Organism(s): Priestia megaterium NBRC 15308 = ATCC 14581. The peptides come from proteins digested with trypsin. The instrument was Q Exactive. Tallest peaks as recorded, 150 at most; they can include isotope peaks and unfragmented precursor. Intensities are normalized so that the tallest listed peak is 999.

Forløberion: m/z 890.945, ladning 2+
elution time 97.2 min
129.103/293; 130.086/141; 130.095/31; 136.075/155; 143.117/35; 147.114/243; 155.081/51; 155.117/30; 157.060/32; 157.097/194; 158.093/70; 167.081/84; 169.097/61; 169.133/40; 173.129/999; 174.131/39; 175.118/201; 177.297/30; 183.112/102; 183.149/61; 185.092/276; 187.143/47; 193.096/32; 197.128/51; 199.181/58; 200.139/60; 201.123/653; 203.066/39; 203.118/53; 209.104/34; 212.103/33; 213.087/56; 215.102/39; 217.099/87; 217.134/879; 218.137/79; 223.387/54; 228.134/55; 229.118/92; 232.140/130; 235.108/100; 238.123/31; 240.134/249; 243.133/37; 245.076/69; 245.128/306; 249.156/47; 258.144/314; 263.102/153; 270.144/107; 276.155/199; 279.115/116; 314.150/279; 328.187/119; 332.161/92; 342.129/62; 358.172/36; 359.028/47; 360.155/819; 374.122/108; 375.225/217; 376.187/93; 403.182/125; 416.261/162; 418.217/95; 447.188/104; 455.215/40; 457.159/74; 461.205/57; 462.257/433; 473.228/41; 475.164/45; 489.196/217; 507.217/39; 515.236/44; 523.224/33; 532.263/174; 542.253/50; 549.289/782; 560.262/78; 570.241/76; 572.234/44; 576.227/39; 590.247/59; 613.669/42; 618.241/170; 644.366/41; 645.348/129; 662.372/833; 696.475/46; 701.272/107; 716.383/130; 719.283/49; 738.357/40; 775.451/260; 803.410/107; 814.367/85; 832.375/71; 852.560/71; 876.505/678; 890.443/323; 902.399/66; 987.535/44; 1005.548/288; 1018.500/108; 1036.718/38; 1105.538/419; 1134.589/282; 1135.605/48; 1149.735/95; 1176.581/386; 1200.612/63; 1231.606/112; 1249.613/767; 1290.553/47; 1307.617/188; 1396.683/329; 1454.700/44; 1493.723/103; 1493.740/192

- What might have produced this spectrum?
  {"SLSPFDEETILSSVEK": "high"}

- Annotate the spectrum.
  y1-H2O 129.103; y1-NH3 130.086; y1 147.114; int SP-CO 157.097; int SP-H2O 167.081; a2 173.129; a2 isotope 174.131; b2-H2O 183.112; int SP 185.092; b2 201.123; int PF-CO 217.134; int PF-CO isotope 218.137; int VE 229.118; int FD-CO 235.108; int DE 245.076; int PF 245.128; y2-H2O 258.144; int FD 263.102; b3-H2O 270.144; y2 276.155; int SPF-H2O 314.150; int SPF 332.161; int PFD 360.155; int DEE 374.122; y3 375.225; int SSVE 403.182; int SPFD 447.188; y4 462.257; int EETI 473.228; int DEET 475.164; int PFDE 489.196; y5-NH3 532.263; y5 549.289; int PFDEE 618.241; y6-H2O 644.366; y6-NH3 645.348; y6 662.372; y7 775.451; y8 876.505; y9-H2O 987.535; y9 1005.548; y10 1134.589; y11-H2O 1231.606; y11 1249.613; y12 1396.683; y13 1493.740